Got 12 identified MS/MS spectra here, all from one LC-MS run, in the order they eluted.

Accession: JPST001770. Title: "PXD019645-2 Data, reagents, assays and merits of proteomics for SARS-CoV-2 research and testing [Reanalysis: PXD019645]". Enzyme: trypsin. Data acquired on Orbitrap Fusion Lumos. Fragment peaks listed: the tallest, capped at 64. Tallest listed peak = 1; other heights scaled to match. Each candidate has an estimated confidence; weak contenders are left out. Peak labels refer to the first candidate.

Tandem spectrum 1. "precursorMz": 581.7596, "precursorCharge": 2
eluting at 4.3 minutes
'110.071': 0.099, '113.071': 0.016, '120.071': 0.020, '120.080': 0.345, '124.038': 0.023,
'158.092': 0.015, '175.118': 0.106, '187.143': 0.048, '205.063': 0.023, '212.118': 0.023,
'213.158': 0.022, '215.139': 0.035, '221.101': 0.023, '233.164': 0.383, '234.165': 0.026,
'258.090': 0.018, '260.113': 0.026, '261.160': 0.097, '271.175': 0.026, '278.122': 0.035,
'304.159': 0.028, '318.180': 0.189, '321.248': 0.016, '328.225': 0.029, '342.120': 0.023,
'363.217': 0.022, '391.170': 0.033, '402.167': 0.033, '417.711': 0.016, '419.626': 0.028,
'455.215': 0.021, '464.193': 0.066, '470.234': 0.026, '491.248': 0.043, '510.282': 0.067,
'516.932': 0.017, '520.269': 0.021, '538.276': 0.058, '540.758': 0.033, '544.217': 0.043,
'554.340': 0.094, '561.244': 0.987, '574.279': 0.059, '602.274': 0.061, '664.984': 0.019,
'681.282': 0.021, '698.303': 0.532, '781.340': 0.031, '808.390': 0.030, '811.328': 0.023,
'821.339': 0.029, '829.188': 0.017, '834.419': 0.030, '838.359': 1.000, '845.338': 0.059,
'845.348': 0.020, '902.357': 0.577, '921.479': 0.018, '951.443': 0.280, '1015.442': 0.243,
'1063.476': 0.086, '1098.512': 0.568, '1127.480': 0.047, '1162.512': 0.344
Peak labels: 110.071 = imm. H; 120.080 = imm. F; 158.092 = y(1)-NH3; 175.118 = y(1); 205.063 = internal GM(+15.99); 233.164 = a(2); 234.165 = a(2) 13C; 258.090 = internal PC(+57.02); 261.160 = b(2); 304.159 = y(2); 318.180 = b(3); 342.120 = internal GM(+15.99)H; 464.193 = y(3); 538.276 = b(5)-CH4SO; 544.217 = y(4)-NH3; 561.244 = y(4); 574.279 = a(5); 602.274 = b(5); 681.282 = y(5)-NH3; 698.303 = y(5); 781.340 = y(6)-CH4SO; 838.359 = y(7)-CH4SO; 845.338 = y(6); 902.357 = y(7); 951.443 = y(8)-CH4SO; 1015.442 = y(8); 1162.512 = p
Proposed sequence: FLGM(+15.99)HPC(+57.02)ER
Certainty: confident, 99%
Alternatives: none close
Modifications: oxidation on M4 and carbamidomethylation on C7; Observed mass: 1161.505 Da; Order not shown by the fragments: none

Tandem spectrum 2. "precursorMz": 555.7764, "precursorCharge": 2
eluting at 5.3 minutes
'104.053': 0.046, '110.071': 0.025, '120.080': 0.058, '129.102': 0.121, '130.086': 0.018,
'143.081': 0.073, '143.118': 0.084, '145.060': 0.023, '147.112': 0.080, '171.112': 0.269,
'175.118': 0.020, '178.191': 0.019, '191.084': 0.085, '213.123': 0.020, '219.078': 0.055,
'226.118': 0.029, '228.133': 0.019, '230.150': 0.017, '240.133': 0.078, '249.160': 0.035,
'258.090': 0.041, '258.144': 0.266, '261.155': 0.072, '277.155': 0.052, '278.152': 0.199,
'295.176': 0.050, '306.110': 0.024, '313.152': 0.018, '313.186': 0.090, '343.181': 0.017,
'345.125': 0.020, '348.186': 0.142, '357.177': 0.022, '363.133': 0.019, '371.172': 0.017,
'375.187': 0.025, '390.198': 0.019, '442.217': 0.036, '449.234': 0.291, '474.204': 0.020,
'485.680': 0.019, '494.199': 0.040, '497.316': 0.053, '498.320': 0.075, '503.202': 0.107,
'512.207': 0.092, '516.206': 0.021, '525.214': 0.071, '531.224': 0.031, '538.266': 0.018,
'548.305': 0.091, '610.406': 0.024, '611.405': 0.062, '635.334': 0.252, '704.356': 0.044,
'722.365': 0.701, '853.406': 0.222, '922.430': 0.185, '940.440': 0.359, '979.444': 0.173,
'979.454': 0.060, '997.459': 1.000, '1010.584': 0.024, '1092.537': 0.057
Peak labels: 104.053 = imm. M; 129.102 = y(1)-H2O; 130.086 = y(1)-NH3; 143.118 = a(2); 145.060 = internal GS; 147.112 = y(1); 171.112 = b(2); 191.084 = internal SM-CO; 219.078 = internal SM; 230.150 = a(3); 240.133 = b(3)-H2O; 258.144 = b(3); 261.155 = y(2); 306.110 = internal SMS; 348.186 = y(3); 363.133 = internal GSMS; 371.172 = b(4)-H2O; 375.187 = internal SSVT; 449.234 = y(4); 548.305 = y(5); 635.334 = y(6); 704.356 = y(7)-H2O; 722.365 = y(7); 853.406 = y(8); 922.430 = y(9)-H2O; 940.440 = y(9); 979.454 = y(10)-H2O; 997.459 = y(10)
Proposed sequence: IGSMSSVTSNK
Certainty: confident, 99%
Alternatives: none close
Modifications: none; Observed mass: 1109.538 Da; Order not shown by the fragments: none

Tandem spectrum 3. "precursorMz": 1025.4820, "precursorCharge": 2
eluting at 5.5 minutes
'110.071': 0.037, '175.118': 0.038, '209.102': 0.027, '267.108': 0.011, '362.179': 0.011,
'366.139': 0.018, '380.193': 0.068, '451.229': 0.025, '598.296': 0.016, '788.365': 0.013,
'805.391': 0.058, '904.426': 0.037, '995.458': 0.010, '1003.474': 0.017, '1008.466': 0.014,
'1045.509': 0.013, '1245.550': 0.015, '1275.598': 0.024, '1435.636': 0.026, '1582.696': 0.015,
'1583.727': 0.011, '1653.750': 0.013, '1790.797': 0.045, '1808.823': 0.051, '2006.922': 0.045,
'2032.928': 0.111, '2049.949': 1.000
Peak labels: 110.071 = imm. H; 175.118 = y(1); 362.179 = b(3)-H2O; 380.193 = b(3); 451.229 = b(4); 598.296 = b(5); 788.365 = y(7)-NH3; 805.391 = y(7); 904.426 = y(15)²⁺; 1045.509 = y(9)-NH3; 1245.550 = b(10); 1275.598 = y(11)-NH3; 1435.636 = y(12)-NH3; 1582.696 = y(13)-NH3; 1653.750 = y(14)-NH3; 1790.797 = y(15)-NH3; 2049.949 = p
Proposed sequence: LEHAFC(+57.02)TETRPYNQGAR
Certainty: fairly confident, 90%
Alternatives: none close
Modifications: carbamidomethylation on C6; Observed mass: 2048.949 Da; Order not shown by the fragments: L1-E2, C6-R10, P11-A16

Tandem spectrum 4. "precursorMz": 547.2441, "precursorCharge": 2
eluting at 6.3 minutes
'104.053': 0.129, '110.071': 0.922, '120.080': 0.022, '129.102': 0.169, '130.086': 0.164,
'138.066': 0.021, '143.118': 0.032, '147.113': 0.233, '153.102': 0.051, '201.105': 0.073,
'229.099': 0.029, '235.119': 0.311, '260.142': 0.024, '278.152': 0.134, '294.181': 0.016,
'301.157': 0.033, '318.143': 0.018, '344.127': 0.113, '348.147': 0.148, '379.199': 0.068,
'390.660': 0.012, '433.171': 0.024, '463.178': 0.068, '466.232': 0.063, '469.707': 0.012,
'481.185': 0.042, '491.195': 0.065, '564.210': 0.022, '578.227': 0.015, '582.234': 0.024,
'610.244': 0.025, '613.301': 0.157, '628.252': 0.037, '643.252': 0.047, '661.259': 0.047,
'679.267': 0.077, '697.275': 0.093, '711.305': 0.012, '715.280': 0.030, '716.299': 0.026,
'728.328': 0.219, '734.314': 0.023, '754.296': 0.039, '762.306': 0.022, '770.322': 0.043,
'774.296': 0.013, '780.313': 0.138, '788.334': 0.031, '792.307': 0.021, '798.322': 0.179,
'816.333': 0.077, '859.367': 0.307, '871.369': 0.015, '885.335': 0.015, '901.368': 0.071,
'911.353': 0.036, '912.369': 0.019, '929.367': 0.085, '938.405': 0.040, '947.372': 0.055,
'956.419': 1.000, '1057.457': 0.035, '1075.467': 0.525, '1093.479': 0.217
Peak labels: 104.053 = imm. M; 110.071 = imm. H; 120.080 = imm. F; 129.102 = y(1)-H2O; 130.086 = y(1)-NH3; 147.113 = y(1); 201.105 = internal PM-CO; 229.099 = internal PM; 235.119 = b(2); 260.142 = y(2)-H2O; 278.152 = y(2); 344.127 = internal PMD; 348.147 = b(3)-H2O; 379.199 = y(3); 463.178 = b(4)-H2O; 466.232 = y(4); 469.707 = y(8)-H2O²⁺; 481.185 = b(4); 491.195 = internal PMDF; 578.227 = internal PMDFS; 610.244 = b(5)-H2O; 613.301 = y(5); 628.252 = b(5); 697.275 = b(6)-H2O; 711.305 = y(6)-NH3; 715.280 = b(6); 728.328 = y(6); 788.334 = a(7); 798.322 = b(7)-H2O; 816.333 = b(7); 859.367 = y(7); 929.367 = b(8)-H2O; 938.405 = y(8)-H2O; 947.372 = b(8); 956.419 = y(8); 1093.479 = p
Proposed sequence: HPMDFSTMK
Certainty: confident, 99%
Alternatives: none close
Modifications: none; Observed mass: 1092.474 Da; Order not shown by the fragments: none

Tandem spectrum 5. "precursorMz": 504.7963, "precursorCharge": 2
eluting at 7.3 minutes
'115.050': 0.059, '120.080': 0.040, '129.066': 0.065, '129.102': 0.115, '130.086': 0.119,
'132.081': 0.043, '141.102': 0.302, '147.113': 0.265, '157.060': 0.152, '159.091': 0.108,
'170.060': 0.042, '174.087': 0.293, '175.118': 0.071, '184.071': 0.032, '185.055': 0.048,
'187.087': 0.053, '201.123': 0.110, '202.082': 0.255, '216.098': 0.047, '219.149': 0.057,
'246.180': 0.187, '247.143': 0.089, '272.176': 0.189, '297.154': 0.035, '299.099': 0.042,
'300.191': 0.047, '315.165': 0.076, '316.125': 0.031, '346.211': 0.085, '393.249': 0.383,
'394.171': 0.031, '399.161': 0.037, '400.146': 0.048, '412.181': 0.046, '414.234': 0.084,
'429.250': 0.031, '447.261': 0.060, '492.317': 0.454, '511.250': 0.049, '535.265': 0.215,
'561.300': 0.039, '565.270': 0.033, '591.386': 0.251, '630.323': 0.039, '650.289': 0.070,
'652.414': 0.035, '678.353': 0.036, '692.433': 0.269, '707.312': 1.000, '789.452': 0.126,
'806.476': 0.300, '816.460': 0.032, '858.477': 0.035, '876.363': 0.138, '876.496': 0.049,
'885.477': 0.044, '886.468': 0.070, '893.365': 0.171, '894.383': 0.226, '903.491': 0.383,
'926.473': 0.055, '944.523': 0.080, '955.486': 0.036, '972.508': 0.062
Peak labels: 129.102 = y(1)-H2O; 130.086 = y(1)-NH3; 147.113 = y(1); 201.123 = a(2); 565.270 = b(5); 652.414 = y(6); 678.353 = b(6)
Proposed sequence: DIQHAILAK
Certainty: fairly confident, 90%
Alternatives: none close
Modifications: none; Observed mass: 1007.578 Da; Order not shown by the fragments: D1-Q3, H4-A5, L7-A8

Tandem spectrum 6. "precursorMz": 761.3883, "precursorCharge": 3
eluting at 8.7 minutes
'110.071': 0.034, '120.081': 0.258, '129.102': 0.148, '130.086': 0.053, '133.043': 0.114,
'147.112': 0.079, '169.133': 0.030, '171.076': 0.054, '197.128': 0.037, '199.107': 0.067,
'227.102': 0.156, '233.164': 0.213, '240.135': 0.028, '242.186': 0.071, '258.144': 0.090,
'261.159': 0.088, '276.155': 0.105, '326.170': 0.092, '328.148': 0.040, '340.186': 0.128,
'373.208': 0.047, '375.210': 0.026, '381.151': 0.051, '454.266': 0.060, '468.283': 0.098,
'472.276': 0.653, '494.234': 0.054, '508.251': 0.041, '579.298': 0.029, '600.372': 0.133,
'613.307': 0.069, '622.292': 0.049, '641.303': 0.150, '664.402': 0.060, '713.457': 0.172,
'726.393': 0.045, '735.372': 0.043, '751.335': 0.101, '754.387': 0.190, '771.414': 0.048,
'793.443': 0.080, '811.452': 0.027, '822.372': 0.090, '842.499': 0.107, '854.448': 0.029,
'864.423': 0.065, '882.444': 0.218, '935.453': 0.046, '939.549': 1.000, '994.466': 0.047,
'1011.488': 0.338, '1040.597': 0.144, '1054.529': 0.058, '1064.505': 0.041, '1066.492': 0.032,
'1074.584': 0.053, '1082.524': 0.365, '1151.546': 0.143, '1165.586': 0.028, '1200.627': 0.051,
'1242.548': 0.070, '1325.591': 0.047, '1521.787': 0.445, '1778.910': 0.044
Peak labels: 110.071 = imm. H; 120.081 = imm. F; 129.102 = y(1)-H2O; 130.086 = y(1)-NH3; 133.043 = imm. C(cam); 147.112 = y(1); 169.133 = internal PV-CO; 197.128 = internal PV; 199.107 = internal TP; 227.102 = internal PE; 233.164 = a(2); 242.186 = internal LK; 258.144 = y(2)-H2O; 261.159 = b(2); 276.155 = y(2); 326.170 = internal PVE; 328.148 = internal TPE; 340.186 = internal PEL; 381.151 = internal NEH; 454.266 = y(4)-H2O; 468.283 = internal PELK; 472.276 = y(4); 494.234 = internal LNEH; 508.251 = internal EHLQ; 600.372 = y(5); 613.307 = a(5); 641.303 = b(5); 664.402 = internal PELKPV; 713.457 = y(6); 726.393 = a(6); 754.387 = b(6); 842.499 = y(7); 854.448 = a(7); 882.444 = b(7); 939.549 = y(8); 994.466 = b(8)-NH3; 1011.488 = b(8); 1040.597 = y(9); 1054.529 = a(9); 1064.505 = b(9)-H2O; 1082.524 = b(9); 1200.627 = y(10); 1242.548 = b(10); 1325.591 = b(11)-H2O; 1778.910 = y(15)
Proposed sequence: FLNEHLQEAC(+57.02)TPELKPVEK
Certainty: confident, 99%
Alternatives: none close
Modifications: carbamidomethylation on C10; Observed mass: 2281.143 Da; Order not shown by the fragments: F1-L2, N3-E4, P16-V17

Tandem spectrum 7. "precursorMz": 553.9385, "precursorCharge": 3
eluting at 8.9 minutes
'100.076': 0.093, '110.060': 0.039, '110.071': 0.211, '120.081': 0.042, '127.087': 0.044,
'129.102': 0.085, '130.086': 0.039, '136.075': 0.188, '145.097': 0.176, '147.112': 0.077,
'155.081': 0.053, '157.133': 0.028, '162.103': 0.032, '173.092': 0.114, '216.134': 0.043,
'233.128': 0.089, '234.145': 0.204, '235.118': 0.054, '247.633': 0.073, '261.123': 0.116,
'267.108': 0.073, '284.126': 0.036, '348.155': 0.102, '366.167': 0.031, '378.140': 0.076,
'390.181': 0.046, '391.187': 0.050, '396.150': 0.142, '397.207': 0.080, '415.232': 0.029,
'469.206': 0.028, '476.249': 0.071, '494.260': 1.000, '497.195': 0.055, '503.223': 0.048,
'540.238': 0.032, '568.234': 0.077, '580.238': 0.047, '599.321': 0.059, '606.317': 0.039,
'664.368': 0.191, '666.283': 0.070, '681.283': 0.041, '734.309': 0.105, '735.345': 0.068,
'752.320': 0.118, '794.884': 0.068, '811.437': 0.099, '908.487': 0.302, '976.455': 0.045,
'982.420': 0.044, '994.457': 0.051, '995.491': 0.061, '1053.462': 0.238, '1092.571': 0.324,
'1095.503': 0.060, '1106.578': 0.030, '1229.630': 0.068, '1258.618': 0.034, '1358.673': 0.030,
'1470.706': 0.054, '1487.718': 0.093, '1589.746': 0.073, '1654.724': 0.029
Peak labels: 110.071 = imm. H; 120.081 = imm. F; 129.102 = y(1)-H2O; 130.086 = y(1)-NH3; 136.075 = imm. Y; 145.097 = a(2); 147.112 = y(1); 155.081 = b(2)-H2O; 173.092 = b(2); 216.134 = y(2)-H2O; 233.128 = internal PY-CO; 234.145 = y(2); 235.118 = internal HP; 247.633 = y(4)²⁺; 261.123 = internal PY; 267.108 = internal EH; 284.126 = b(3)-H2O; 348.155 = internal PYS; 378.140 = internal EEH-H2O; 396.150 = internal EEH; 397.207 = y(3); 415.232 = internal PFGI; 476.249 = y(4)-H2O; 494.260 = y(4); 497.195 = internal TEEH; 540.238 = a(5); 568.234 = b(5); 599.321 = internal PSPFGI; 606.317 = y(11)-H2O²⁺; 664.368 = y(6); 734.309 = b(7)-H2O; 752.320 = b(7); 794.884 = y(14)²⁺; 811.437 = y(7); 908.487 = y(8); 1053.462 = b(10); 1092.571 = y(10); 1229.630 = y(11); 1358.673 = y(12); 1487.718 = y(13)
Proposed sequence: ATEEHPSPFGIPYSK
Certainty: confident, 99%
Alternatives: none close
Modifications: none; Observed mass: 1658.794 Da; Order not shown by the fragments: P6-S7

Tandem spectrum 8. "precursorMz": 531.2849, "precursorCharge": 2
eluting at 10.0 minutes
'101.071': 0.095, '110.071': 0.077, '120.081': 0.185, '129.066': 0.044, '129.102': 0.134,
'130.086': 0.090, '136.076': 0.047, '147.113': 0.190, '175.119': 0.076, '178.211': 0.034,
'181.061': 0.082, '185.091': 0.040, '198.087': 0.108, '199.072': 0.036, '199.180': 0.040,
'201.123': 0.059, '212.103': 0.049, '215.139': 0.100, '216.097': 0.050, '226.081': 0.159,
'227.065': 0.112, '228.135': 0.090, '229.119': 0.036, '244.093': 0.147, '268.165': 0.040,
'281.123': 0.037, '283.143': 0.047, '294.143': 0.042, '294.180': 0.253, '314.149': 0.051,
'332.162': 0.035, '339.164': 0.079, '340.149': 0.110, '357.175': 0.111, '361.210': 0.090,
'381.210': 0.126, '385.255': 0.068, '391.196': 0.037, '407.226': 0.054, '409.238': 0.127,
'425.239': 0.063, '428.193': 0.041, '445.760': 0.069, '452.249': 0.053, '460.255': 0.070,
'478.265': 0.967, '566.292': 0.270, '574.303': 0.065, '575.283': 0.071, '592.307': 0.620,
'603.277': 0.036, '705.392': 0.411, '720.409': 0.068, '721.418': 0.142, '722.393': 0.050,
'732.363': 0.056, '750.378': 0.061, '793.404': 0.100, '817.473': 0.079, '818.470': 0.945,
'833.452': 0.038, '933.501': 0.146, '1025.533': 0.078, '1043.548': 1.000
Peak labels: 101.071 = a(1); 120.081 = imm. F; 129.102 = y(1)-H2O; 130.086 = y(1)-NH3; 147.113 = y(1); 185.091 = internal PS; 201.123 = internal DL-CO; 212.103 = internal NP; 216.097 = a(2); 226.081 = b(2)-H2O; 227.065 = b(2)-NH3; 228.135 = internal LN; 229.119 = internal DL; 244.093 = b(2); 294.180 = y(2); 314.149 = internal PSF-H2O; 332.162 = internal PSF; 339.164 = b(3)-H2O; 340.149 = b(3)-NH3; 357.175 = b(3); 381.210 = y(3); 452.249 = b(4)-H2O; 460.255 = y(4)-H2O; 478.265 = y(4); 566.292 = b(5)-H2O; 574.303 = y(5)-H2O; 575.283 = y(5)-NH3; 592.307 = y(5); 705.392 = y(6); 750.378 = b(7)-H2O; 818.470 = y(7); 933.501 = y(8)
Proposed sequence: QDLLNPSFK
Certainty: confident, 99%
Alternatives: none close
Modifications: none; Observed mass: 1060.555 Da; Order not shown by the fragments: none

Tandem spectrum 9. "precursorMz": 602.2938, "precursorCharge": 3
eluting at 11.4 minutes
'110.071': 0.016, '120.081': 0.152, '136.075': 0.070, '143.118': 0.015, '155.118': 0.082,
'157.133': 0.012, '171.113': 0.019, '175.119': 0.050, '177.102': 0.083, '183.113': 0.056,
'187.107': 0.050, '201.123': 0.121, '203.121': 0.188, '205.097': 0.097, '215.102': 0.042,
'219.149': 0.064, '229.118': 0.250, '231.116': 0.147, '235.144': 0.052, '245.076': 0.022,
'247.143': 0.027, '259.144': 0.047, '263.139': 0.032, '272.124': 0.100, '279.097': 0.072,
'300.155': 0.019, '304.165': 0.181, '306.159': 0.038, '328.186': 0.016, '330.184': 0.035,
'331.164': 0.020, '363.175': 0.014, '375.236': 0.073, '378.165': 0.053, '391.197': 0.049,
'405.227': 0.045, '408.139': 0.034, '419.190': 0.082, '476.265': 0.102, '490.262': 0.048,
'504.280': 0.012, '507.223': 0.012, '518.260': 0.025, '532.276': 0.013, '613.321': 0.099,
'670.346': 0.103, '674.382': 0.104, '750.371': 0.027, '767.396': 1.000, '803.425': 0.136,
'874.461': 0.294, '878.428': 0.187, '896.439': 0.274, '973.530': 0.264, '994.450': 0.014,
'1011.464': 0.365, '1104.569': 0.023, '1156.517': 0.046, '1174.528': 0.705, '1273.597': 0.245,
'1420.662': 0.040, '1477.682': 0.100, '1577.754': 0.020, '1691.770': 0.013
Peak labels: 110.071 = imm. H; 120.081 = imm. F; 136.075 = imm. Y; 143.118 = internal AV-CO; 171.113 = internal AV; 175.119 = y(1); 177.102 = internal GF-CO; 187.107 = internal DV-CO; 201.123 = a(2); 203.121 = internal VM-CO; 205.097 = internal GF; 215.102 = internal DV; 219.149 = internal FV-CO; 229.118 = b(2); 231.116 = internal VM; 235.144 = internal VY-CO; 245.076 = internal DE; 247.143 = internal FV; 263.139 = internal VY; 272.124 = internal DVG; 279.097 = internal YD; 304.165 = internal VGF; 306.159 = y(2); 328.186 = b(3); 363.175 = internal PGHA; 378.165 = internal VYD; 405.227 = y(3); 408.139 = internal YDE; 419.190 = internal DVGF; 476.265 = y(4); 504.280 = a(5); 532.276 = b(5); 613.321 = y(5); 670.346 = y(6); 767.396 = y(7); 878.428 = y(8)-H2O; 896.439 = y(8); 1011.464 = y(9); 1156.517 = y(10)-H2O; 1174.528 = y(10); 1273.597 = y(11); 1420.662 = y(12); 1477.682 = y(13); 1691.770 = y(15)
Proposed sequence: IDVGFVYDEPGHAVMR
Certainty: confident, 99%
Alternatives: none close
Modifications: none; Observed mass: 1803.860 Da; Order not shown by the fragments: none

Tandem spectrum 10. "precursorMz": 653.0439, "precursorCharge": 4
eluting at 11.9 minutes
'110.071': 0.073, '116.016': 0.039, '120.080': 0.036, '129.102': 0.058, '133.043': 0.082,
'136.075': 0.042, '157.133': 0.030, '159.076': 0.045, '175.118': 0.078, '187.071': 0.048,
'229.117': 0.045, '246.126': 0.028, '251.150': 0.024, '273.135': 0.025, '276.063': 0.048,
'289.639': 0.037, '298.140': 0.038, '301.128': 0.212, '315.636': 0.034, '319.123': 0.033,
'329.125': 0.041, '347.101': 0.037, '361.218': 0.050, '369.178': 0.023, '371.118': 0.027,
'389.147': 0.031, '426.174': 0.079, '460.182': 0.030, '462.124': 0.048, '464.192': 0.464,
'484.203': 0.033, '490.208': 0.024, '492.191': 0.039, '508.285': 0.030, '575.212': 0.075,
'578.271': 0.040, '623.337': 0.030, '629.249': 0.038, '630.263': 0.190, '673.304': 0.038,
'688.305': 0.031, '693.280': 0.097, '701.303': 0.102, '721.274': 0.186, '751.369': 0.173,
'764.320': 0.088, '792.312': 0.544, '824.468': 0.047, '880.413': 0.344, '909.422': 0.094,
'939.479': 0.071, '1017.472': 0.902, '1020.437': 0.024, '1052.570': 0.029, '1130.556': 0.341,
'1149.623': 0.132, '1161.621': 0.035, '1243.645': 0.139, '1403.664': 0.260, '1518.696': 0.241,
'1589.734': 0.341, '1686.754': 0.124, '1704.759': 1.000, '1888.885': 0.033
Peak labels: 110.071 = imm. H; 120.080 = imm. F; 133.043 = imm. C(cam); 136.075 = imm. Y; 159.076 = internal DA-CO; 175.118 = y(1); 187.071 = internal DA; 229.117 = internal ID; 251.150 = internal LH; 273.135 = a(2); 276.063 = internal DC(+57.02); 301.128 = b(2); 329.125 = internal PC(+57.02)A; 347.101 = internal ADC(+57.02); 361.218 = y(3); 389.147 = internal DC(+57.02)L; 460.182 = internal C(+57.02)AID; 464.192 = b(3); 492.191 = internal YPC(+57.02)A; 508.285 = y(4); 693.280 = a(5); 721.274 = b(5); 751.369 = y(6); 764.320 = a(6); 792.312 = b(6); 880.413 = y(7); 909.422 = y(15)²⁺; 1017.472 = y(8); 1130.556 = y(9); 1243.645 = y(10); 1403.664 = y(11); 1518.696 = y(12); 1589.734 = y(13); 1686.754 = y(14)-H2O; 1704.759 = y(14); 1888.885 = y(16)
Proposed sequence: YHYPC(+57.02)AIDADC(+57.02)LLHEENFSVR
Certainty: confident, 99%
Alternatives: none close
Modifications: carbamidomethylation on C5 and carbamidomethylation on C11; Observed mass: 2608.146 Da; Order not shown by the fragments: Y1-H2, P4-C5, E16-N17, S19-V20

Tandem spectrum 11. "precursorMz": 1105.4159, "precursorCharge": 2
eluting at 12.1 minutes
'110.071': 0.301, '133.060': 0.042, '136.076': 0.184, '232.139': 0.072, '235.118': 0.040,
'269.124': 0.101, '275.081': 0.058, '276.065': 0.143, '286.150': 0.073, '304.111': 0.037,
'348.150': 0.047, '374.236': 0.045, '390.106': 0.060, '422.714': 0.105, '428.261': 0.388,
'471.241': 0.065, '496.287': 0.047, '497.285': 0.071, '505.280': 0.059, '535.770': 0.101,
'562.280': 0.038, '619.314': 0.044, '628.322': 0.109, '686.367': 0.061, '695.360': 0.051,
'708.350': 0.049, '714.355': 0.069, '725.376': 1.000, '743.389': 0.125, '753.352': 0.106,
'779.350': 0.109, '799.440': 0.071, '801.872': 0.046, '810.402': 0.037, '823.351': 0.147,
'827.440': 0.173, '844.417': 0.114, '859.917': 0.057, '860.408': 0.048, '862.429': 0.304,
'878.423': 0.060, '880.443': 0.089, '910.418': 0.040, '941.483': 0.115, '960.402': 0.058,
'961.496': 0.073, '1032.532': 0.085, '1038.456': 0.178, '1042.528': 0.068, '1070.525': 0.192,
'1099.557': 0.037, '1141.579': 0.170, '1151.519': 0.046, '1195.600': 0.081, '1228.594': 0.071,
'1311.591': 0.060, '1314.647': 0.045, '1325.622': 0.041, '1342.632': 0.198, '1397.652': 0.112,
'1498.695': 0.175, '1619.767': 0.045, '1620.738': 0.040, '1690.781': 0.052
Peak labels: 276.065 = b(2); 374.236 = y(3); 390.106 = b(3); 505.280 = y(4); 619.314 = y(5); 779.350 = y(6); 878.423 = y(7); 1038.456 = y(8); 1151.519 = y(9); 1311.591 = y(10)
Proposed sequence: DC(+57.02)NFDSC(+57.02)C(+57.02)IC(+57.02)VC(+57.02)NMNIK
Certainty: fairly confident, 90%
Alternatives: none close
Modifications: carbamidomethylation on C2, carbamidomethylation on C7, carbamidomethylation on C8, carbamidomethylation on C10 and carbamidomethylation on C12; Observed mass: 2208.817 Da; Order not shown by the fragments: D1-C2, F4-C7, N15-K17

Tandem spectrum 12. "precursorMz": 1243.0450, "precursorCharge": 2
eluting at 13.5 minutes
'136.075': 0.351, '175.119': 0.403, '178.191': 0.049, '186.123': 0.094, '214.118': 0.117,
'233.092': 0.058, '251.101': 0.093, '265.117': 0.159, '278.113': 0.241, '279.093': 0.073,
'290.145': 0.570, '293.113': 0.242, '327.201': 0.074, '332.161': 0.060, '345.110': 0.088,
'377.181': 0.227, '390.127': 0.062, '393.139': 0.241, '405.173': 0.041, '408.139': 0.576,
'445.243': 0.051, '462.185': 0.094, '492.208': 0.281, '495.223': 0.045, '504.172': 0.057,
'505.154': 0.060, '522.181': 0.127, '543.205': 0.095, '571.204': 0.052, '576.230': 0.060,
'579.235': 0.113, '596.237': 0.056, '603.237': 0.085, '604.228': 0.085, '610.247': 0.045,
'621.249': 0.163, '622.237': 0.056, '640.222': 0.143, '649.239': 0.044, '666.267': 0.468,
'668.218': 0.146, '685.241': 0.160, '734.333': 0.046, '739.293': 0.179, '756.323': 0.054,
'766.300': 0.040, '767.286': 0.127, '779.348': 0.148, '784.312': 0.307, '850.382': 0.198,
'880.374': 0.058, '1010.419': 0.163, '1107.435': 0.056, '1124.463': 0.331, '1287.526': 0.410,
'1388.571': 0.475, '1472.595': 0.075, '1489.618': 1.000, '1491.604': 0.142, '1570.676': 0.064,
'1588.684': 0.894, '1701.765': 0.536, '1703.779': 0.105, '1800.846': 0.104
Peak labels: 136.075 = imm. Y; 175.119 = y(1); 186.123 = internal NV-CO; 214.118 = internal NV; 265.117 = a(2); 278.113 = internal YN; 290.145 = y(2); 293.113 = b(2); 327.201 = internal NVI; 377.181 = internal YNV; 390.127 = b(3)-H2O; 393.139 = internal DYN; 405.173 = y(3); 408.139 = b(3); 492.208 = y(4); 522.181 = internal EDYN; 543.205 = a(4); 571.204 = b(4); 579.235 = y(5); 649.239 = y(6)-NH3; 666.267 = y(6); 668.218 = b(5)-NH3; 685.241 = b(5); 756.323 = a(6); 766.300 = b(6)-H2O; 767.286 = b(6)-NH3; 779.348 = y(7); 784.312 = b(6); 850.382 = y(8); 880.374 = b(7)-NH3; 1010.419 = y(9); 1107.435 = y(10)-NH3; 1124.463 = y(10); 1287.526 = y(11); 1388.571 = y(12); 1472.595 = y(13)-NH3; 1489.618 = y(13); 1570.676 = y(14)-H2O; 1588.684 = y(14); 1701.765 = y(15); 1800.846 = y(16)
Proposed sequence: YEDYNVIVTTYNC(+57.02)AISSSDDR
Certainty: confident, 99%
Alternatives: none close
Modifications: carbamidomethylation on C13; Observed mass: 2484.075 Da; Order not shown by the fragments: Y1-E2